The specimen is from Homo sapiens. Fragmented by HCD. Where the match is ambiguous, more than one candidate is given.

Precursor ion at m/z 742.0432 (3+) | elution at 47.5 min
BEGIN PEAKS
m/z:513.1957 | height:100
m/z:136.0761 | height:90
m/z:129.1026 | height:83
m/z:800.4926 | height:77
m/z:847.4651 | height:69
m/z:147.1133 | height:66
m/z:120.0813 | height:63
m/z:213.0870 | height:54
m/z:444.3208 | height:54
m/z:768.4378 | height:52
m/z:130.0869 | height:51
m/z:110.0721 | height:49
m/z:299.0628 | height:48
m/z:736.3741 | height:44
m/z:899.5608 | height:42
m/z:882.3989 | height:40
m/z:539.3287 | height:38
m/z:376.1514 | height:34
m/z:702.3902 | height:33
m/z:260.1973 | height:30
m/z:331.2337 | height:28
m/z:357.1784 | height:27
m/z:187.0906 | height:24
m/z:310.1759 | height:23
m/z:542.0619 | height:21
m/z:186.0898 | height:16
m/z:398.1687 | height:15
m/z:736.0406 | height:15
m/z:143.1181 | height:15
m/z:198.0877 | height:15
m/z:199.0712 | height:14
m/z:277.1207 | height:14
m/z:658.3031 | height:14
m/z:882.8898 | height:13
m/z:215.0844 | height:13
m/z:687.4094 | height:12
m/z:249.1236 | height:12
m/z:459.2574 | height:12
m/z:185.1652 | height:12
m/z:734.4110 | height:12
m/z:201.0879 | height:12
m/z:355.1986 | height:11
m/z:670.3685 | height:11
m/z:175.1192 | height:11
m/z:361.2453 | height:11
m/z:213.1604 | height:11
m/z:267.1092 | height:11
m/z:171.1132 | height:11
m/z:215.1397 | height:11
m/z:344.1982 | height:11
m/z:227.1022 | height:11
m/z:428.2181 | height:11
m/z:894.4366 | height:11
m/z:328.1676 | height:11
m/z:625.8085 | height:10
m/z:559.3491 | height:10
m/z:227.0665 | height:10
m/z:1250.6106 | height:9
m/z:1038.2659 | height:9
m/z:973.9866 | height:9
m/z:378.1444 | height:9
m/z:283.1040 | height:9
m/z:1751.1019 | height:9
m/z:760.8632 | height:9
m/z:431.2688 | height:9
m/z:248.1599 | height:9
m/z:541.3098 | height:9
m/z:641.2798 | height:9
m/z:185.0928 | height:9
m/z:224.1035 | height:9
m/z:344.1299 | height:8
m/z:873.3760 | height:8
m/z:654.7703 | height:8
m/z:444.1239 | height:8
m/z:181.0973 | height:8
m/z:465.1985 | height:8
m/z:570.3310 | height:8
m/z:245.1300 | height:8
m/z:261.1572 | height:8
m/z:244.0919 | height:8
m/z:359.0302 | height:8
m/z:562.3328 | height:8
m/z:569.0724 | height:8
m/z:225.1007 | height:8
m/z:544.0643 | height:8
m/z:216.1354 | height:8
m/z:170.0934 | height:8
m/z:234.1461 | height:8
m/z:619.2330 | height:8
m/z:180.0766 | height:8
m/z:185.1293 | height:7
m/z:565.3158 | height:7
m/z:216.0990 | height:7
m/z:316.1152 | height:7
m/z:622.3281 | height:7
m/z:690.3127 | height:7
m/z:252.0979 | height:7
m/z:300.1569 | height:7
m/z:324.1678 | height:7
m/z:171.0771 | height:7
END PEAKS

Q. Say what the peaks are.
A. 147.11: y1, 260.20: y2, 331.23: y3, 444.32: y4, 559.35: y5, 687.41: y6, 800.49: y7, 899.56: y8, 562.33: y10^2, 670.37: y12^2, 734.41: y13^2, 847.47: y15^2, 216.10: b2, 129.10: y1-H2O, 130.09: y1-NH3, 198.09: b2-H2O, 199.07: b2-NH3, 398.17: b4-H2O, 513.20: b5-H2O, 654.77: b12-NH3^2, 882.40: b16-NH3^2, 736.04: p-H2O^3, 736.37: p-NH3^3, 300.16: int(DIA), 316.12: int(AED), 324.17: int(SHV), 355.20: int(PEK), 357.18: int(IQD), 428.22: int(QDIA), 110.07: H immonium

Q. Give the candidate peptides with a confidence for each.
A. QSAEDPEKSESHVIQDIALK
Probability correct: 99%
Other candidates: none